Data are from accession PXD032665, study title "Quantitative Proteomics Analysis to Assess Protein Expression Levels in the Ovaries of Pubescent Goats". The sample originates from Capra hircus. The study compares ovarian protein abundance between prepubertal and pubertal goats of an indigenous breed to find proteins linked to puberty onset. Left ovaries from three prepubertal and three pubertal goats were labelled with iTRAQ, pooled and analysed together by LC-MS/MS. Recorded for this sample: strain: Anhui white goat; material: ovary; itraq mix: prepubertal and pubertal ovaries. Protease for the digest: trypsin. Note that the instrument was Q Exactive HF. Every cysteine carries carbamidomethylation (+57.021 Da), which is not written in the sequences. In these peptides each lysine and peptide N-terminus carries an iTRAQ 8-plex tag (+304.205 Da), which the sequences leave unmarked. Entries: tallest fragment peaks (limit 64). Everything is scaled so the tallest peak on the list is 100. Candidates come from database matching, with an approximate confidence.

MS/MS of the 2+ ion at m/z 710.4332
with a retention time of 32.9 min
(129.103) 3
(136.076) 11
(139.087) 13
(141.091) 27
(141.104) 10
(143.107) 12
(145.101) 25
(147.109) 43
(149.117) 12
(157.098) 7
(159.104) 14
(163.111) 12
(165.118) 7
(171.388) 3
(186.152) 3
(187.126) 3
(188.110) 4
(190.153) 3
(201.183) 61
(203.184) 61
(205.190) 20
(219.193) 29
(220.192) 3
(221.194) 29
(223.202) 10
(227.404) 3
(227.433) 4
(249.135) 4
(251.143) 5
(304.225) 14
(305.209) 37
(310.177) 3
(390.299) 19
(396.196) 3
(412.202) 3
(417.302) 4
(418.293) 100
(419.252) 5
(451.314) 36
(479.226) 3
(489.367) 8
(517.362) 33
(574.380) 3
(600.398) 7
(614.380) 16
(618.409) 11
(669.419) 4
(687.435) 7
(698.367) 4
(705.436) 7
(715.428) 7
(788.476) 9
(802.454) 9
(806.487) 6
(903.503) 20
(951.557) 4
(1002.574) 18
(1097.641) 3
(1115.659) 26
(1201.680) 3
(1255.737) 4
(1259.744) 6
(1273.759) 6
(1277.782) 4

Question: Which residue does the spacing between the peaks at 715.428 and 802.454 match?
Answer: Spacing 87.026 -> serine (S), residue mass 87.032.

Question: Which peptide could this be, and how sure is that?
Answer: IVTSTYK [near certain]

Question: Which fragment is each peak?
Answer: 136.076 Imm-Y | 305.209 tag ion | 390.299 a1 | 418.293 b1 | 451.314 y1 | 489.367 a2 | 517.362 b2 | 600.398 b3-H2O | 614.380 y2 | 618.409 b3 | 687.435 b4-H2O | 705.436 b4 | 715.428 y3 | 788.476 b5-H2O | 802.454 y4 | 806.487 b5 | 903.503 y5 | 1002.574 y6